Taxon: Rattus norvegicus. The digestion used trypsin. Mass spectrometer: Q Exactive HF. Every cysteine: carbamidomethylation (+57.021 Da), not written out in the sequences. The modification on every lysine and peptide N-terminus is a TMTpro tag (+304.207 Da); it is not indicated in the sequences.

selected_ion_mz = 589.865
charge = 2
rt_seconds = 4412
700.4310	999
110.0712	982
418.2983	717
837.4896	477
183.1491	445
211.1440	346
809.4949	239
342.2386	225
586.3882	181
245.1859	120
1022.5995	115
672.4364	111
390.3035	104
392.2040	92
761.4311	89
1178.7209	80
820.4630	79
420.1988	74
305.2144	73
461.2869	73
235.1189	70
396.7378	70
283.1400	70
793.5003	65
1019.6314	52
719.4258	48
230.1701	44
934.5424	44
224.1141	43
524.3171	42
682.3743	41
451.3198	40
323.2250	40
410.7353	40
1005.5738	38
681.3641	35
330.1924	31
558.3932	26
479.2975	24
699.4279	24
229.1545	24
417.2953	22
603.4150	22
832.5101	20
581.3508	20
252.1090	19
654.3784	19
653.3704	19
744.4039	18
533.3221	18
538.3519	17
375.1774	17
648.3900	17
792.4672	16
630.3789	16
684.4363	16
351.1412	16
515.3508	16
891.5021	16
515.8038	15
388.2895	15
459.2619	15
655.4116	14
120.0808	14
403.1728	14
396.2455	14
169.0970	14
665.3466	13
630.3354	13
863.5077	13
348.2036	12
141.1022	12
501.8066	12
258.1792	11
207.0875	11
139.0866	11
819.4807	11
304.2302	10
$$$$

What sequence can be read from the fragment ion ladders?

The precursor m/z of 589.865 at charge 2+ translates to a neutral mass of 1177.715 Da.

Beginning at water plus a proton (19.018), read the y ions from the C-terminus:
y2 245.1859: +226.1681 = maybe L/I + L/I
y3 342.2386: +97.0527 = P
y4 479.2975: +137.0589 = H
y(n) 761.4311: +282.1336 = a stretch of undetermined residues
What remains between the final y ion and the whole peptide (MH+)? 417.29 = L/I with the terminal +304.21

b series from the N-terminal end, starting value H+ (1.007):
b1 418.2983: +417.2910 = L/I with the terminal +304.21
b2 515.3508: +97.0525 = P
b3 586.3882: +71.0374 = A
b4 700.4310: +114.0428 = N
b5 837.4896: +137.0586 = H
b6 934.5424: +97.0528 = P
Step from the final b ion to the whole peptide (MH+ - H2O): 226.17 = maybe L/I + L/I

The steps fix LPANHP<gap 226.1681>, where a mass stands for residues that they leave open. L stands for leucine or isoleucine, which have the same mass.

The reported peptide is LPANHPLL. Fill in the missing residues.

226.1681 = LL (calculated 226.168)
Total: 1177.714 Da calculated, 1177.715 Da from the precursor.

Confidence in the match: almost certain, 99%
Assignments:
110.0712,H immonium
141.1022,internal PA-CO
169.0970,internal PA
183.1491,internal PL-CO
211.1440,internal PL
224.1141,internal NH-CO
235.1189,internal HP
245.1859,y2
252.1090,internal NH
283.1400,internal PAN
305.2144,intact tag
342.2386,y3
348.2036,internal HPL
390.3035,a1
410.7353,b5-NH3^2
418.2983,b1
420.1988,internal PANH
459.2619,b6-NH3^2
461.2869,y4-H2O
479.2975,y4
515.3508,b2
515.8038,b7-NH3^2
524.3171,b7^2
558.3932,a3
581.3508,prec-NH3^2
586.3882,b3
630.3354,internal PANHPL
672.4364,a4
700.4310,b4
744.4039,y7-NH3
761.4311,y7
809.4949,a5
819.4807,b5-H2O
820.4630,b5-NH3
837.4896,b5
934.5424,b6
1178.7209,prec